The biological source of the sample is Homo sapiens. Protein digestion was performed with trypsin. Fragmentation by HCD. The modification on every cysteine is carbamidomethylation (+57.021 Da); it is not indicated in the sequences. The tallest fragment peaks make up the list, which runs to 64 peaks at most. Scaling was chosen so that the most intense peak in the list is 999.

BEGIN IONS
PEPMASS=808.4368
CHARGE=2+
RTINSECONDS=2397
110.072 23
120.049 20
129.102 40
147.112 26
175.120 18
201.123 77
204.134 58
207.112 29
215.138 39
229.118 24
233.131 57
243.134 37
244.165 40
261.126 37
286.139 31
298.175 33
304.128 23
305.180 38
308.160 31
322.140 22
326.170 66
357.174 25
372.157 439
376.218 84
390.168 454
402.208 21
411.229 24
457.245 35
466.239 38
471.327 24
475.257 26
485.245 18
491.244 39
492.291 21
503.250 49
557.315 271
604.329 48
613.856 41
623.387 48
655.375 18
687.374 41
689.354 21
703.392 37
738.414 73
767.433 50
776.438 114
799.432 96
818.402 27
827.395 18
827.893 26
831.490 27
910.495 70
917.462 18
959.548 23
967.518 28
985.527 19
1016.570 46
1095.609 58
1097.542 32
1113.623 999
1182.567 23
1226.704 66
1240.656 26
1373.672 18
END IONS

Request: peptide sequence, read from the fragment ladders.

With a charge of 2+, the precursor at m/z 808.4368 amounts to 1614.859 Da as a neutral molecule.

Reading from the C-terminal end, the y series starts at water plus a proton (19.018):
y1 147.112: +128.094 = K
y2 204.134: +57.022 = G
y3 305.180: +101.046 = T
y4 376.218: +71.038 = A
y5 491.244: +115.026 = D
y6 604.329: +113.085 = L/I
y7 703.392: +99.063 = V
y8 831.490: +128.098 = K
y(n) 959.548: +128.058 = possibly Q, or A + G (order not shown)
y(n) 1016.570: +57.022 = G
y(n) 1113.623: +97.053 = P
y(n) 1226.704: +113.081 = L/I
Gap from the last y ion to MH+: 389.16 = an open gap

The b-ion series, read from the N-terminus, with a start of 1.007 (one proton):
b2 243.134: +242.127 = possibly E + L/I, or K + N (order not shown)
b3 390.168: +147.034 = M(+15.99)
b4 503.250: +113.082 = L/I
b(n) 1240.656: +737.406 = an open gap

Putting the steps together: <gap 242.127>M(ox)LPG<gap 128.058>KVLDATGK. This is not a full sequence. Any L could be I.

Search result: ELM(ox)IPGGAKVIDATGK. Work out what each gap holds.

242.127: EL, 242.127 by calculation
128.058: GA, 128.059 by calculation
Its calculated mass is 1614.865 Da, and the precursor gives 1614.859.

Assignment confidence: 0.99
Assignments: 129.102 = y1-H2O | 147.112 = y1 | 201.123 = int(ID-CO) | 204.134 = y2 | 215.138 = a2 | 229.118 = int(ID) | 233.131 = int(LM(ox)-CO) | 243.134 = b2 | 261.126 = int(LM(ox)) | 305.180 = y3 | 326.170 = b3-CH4SO | 372.157 = b3-H2O | 376.218 = y4 | 390.168 = b3 | 457.245 = b9++ | 475.257 = a4 | 485.245 = b4-H2O | 491.244 = y5 | 503.250 = b4 | 557.315 = y12++ | 604.329 = y6 | 613.856 = y13++ | 655.375 = y14-CH4SO++ | 687.374 = y14++ | 703.392 = y7 | 776.438 = p-CH4SO++ | 799.432 = p-H2O++ | 831.490 = y8 | 959.548 = y10 | 1016.570 = y11 | 1095.609 = y12-H2O | 1113.623 = y12 | 1226.704 = y13 | 1240.656 = b12